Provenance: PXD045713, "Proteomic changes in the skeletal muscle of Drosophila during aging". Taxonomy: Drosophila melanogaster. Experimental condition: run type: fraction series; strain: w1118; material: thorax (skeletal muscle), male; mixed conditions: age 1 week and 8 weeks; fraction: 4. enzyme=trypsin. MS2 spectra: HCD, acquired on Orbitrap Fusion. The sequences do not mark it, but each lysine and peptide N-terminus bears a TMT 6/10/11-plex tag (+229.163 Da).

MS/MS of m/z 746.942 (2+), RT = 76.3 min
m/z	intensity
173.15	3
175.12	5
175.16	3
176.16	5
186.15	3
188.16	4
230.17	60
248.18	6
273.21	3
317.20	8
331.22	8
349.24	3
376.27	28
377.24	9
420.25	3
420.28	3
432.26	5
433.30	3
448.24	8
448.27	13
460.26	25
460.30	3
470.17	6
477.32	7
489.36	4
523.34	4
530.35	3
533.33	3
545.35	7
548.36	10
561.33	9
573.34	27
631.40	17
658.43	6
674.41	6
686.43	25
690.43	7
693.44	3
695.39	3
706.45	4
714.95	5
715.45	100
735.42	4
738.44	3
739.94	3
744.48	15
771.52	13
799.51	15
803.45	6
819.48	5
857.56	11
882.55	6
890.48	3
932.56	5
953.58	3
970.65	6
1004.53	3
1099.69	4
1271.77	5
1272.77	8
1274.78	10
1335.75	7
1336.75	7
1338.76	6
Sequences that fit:
- SMLLESNLK 99%
Share of listed intensity explained: 26%
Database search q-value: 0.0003
Source protein: RE15216p (Dmel\CG33217, Q8MS38)
Explained peaks:
- 230.17: intact tag
- 317.20: b1
- 376.27: y1
- 420.25: a2
- 448.24: b2
- 489.36: y2
- 533.33: a3
- 561.33: b3
- 674.41: b4
- 690.43: y4
- 803.45: b5
- 819.48: y5
- 890.48: b6
- 932.56: y6
- 1004.53: b7
Apparently also in the isolation window: TEIIIM(ox)ATK, charge 2, m/z 747.45; its peaks: b2 460.26, y2 477.32, y3 548.36, b3 573.34, b4 686.43, y4 695.39, b5 799.51